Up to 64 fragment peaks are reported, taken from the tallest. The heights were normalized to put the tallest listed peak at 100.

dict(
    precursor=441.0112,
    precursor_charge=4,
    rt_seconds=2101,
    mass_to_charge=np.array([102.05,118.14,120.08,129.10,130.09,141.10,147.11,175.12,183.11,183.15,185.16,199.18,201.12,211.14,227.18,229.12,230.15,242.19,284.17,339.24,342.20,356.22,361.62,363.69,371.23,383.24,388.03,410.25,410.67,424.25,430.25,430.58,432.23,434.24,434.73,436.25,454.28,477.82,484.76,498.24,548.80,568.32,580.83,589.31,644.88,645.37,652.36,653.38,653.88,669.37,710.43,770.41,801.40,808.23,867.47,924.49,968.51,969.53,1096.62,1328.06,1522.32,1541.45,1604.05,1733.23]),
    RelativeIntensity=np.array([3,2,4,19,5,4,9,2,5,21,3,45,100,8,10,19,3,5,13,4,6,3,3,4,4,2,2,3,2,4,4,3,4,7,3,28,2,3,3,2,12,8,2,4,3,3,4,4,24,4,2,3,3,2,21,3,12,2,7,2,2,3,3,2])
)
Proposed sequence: DLLLPIKTPTTNAVHK 0.99
Modifications: none
Elemental formula: C80H137N21O23
Calculated mass: 1760.0196 Da
Organism: Homo sapiens
Assigned peaks: y1-18 = 129.10; y1-17 = 130.09; y1 = 147.11; internal-LP-28 = 183.15; internal-LL-28 = 199.18; a2 = 201.12; internal-LP = 211.14; internal-LL = 227.18; b2 = 229.12; internal-KT = 230.15; internal-IK = 242.19; y2 = 284.17; internal-PIK = 339.24; b3 = 342.20; y3 = 383.24; y8(2+) = 434.24; y12(3+) = 436.25; y4 = 454.28; y9(2+) = 484.76; y10(2+) = 548.80; y5 = 568.32; y12-18(2+) = 644.88; b12-18(2+) = 645.37; y12(2+) = 653.88; y6 = 669.37; y7 = 770.41; y8 = 867.47; y9 = 968.51; y10 = 1096.62

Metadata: Biological source: Homo sapiens. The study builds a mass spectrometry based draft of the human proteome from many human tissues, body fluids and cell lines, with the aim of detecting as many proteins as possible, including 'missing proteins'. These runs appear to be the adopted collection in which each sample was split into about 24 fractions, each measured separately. Protease used: trypsin. Fragment ions were generated by HCD.